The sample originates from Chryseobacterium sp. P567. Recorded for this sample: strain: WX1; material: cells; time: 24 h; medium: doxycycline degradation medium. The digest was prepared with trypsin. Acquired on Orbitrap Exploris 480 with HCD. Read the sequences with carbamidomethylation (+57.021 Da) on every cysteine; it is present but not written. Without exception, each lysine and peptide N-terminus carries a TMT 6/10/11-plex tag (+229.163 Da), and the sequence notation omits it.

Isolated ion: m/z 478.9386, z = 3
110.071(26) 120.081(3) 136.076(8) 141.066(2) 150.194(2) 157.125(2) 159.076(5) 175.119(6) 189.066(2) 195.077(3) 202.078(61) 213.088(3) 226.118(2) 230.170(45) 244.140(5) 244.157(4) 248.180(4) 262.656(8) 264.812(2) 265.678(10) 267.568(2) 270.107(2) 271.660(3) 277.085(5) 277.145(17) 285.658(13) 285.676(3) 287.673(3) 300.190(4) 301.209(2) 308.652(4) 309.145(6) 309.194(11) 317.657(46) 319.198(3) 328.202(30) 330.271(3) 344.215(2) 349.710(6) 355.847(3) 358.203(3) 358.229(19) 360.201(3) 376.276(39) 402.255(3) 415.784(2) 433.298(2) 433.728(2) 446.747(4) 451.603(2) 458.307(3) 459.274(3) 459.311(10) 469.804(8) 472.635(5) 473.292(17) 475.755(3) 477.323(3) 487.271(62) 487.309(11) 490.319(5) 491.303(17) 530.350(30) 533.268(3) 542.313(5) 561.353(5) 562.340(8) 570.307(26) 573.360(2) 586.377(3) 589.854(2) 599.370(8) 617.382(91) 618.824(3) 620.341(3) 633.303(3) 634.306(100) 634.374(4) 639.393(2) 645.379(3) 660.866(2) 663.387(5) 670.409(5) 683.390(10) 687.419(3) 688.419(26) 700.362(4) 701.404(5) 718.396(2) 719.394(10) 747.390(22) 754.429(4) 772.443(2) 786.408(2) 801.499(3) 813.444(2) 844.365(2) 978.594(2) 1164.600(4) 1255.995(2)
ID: QEM[Oxidation]IASAT[Dehydrated]K
How sure: 0.75
Could also be: QEM[Oxidation]IAS[Dehydrated]ATK, probability 0.05; something unlisted, probability 0.20
The doubt is over which residue is modified.
Assigned peaks, taking the likeliest candidate:
b(3) 634.306
y(4) 617.382
b(2) 487.271
tag ion 230.170
y(1) 376.276
y(3) 530.350
y(5) 688.419
b(3)-CH4SO 570.307
b(4) 747.390
b(1) 358.229
y(4)^2 309.194
a(4) 719.394
y(3)^2 265.678
b(4)-CH4SO 683.390
y(2) 459.311
y(4)-H2O 599.370
EM[Oxidation] internal 277.085
AS internal 159.076
y(5)-H2O 670.409
b(5)-CH4SO 754.429
y(4)-H2O^2 300.190
y(6) 801.499
a(2) 459.274
AS-H2O internal 141.066